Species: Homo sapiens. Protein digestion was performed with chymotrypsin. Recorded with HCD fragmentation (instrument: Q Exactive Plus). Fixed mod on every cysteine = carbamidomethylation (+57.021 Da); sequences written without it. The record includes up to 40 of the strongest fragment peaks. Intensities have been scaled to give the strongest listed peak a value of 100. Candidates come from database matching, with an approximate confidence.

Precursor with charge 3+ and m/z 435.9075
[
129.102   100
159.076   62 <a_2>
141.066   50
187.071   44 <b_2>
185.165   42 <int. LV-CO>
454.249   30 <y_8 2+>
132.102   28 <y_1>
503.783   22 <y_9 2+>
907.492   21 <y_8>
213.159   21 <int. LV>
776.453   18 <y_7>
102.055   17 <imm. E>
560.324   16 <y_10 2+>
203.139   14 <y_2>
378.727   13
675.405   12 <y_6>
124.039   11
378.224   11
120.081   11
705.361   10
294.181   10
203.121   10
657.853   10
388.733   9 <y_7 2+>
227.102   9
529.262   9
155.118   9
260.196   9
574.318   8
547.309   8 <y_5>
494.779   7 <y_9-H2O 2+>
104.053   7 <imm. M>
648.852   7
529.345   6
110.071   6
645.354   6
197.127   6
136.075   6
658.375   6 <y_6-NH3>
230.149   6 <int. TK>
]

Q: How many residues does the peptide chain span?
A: Its length is 12 residues.

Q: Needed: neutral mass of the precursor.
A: The value is 1304.701 Da, the product of (m/z − 1.00728) and 3.

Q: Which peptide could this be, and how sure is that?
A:
1) GELVMTKESKAL - 99%